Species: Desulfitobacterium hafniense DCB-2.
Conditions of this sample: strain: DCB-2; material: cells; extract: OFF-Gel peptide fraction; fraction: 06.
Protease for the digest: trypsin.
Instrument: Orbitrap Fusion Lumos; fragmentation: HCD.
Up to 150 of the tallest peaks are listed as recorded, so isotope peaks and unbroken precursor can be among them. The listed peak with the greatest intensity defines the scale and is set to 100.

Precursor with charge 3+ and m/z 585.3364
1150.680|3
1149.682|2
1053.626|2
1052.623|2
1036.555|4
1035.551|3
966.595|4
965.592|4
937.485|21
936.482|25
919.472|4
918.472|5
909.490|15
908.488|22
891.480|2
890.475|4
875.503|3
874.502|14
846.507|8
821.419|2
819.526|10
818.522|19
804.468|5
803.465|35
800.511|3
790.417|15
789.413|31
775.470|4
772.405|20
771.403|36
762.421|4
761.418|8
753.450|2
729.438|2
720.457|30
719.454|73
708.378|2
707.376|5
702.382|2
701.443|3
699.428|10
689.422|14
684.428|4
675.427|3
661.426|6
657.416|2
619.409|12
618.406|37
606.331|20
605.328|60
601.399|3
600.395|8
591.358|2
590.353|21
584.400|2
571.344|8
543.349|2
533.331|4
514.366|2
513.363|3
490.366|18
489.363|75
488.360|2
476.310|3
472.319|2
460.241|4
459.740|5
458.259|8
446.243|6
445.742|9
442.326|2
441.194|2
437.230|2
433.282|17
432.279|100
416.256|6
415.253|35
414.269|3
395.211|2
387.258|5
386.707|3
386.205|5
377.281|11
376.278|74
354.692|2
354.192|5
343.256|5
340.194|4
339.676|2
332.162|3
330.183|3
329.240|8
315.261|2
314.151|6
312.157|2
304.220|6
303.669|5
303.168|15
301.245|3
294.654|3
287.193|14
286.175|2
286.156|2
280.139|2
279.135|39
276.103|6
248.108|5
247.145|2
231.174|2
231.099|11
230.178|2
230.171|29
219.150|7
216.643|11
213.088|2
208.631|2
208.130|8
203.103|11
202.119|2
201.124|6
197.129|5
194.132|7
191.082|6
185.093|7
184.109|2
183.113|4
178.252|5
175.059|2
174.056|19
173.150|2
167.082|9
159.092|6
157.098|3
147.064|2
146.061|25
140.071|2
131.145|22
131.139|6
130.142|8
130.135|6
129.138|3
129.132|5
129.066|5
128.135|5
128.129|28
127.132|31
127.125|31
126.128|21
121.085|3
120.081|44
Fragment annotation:
120.081	immonium F
121.085	immonium F isotope
126.128	reporter
127.125	reporter
127.132	reporter
128.129	reporter
128.135	reporter
129.132	reporter
129.138	reporter
130.135	reporter
130.142	reporter
131.139	reporter
131.145	reporter
157.098	int(PS-CO)
159.092	immonium W
167.082	int(PS-H2O)
183.113	int(VT-H2O)
185.093	int(PS)
201.124	int(VT)
203.103	int(TE-CO)
213.088	int(TE-H2O)
219.150	int(FV-CO)
230.171	cleaved tag
231.099	int(TE)
231.174	cleaved tag isotope
247.145	int(FV)
287.193	b1
314.151	int(PSF-H2O)
332.162	int(PSF)
376.278	y1
377.281	y1 isotope
387.258	a2
415.253	b2
416.256	b2 isotope
489.363	y2
490.366	y2 isotope
600.395	y3-H2O
601.399	y3-H2O isotope
605.328	b3
606.331	b3 isotope
618.406	y3
619.409	y3 isotope
701.443	y4-H2O
702.382	b4
719.454	y4
720.457	y4 isotope
761.418	a5
762.421	a5 isotope
771.403	b5-H2O
772.405	b5-H2O isotope
789.413	b5
790.417	b5 isotope
800.511	y5-H2O
818.522	y5
819.526	y5 isotope
908.488	a6
909.490	a6 isotope
918.472	b6-H2O
919.472	b6-H2O isotope
936.482	b6
937.485	b6 isotope
965.592	y6
966.595	y6 isotope
1035.551	b7
1036.555	b7 isotope
1052.623	y7
1053.626	y7 isotope
1149.682	y8
1150.680	y8 isotope
Leading candidate: [TMT6plex]-GQW[Trp->Kynurenin]PSFVTEIK[TMT6plex] 90%
Modified residues: a TMT 6/10/11-plex tag on the N-terminus, oxidation to kynurenine on W3 and a TMT 6/10/11-plex tag on K11 | Error: +3.3 ppm | Explained intensity: 65% | Bonds covered: 10 of 10 | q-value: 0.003 | Protein's organism: Desulfitobacterium hafniense | Observed mass: 1752.987 Da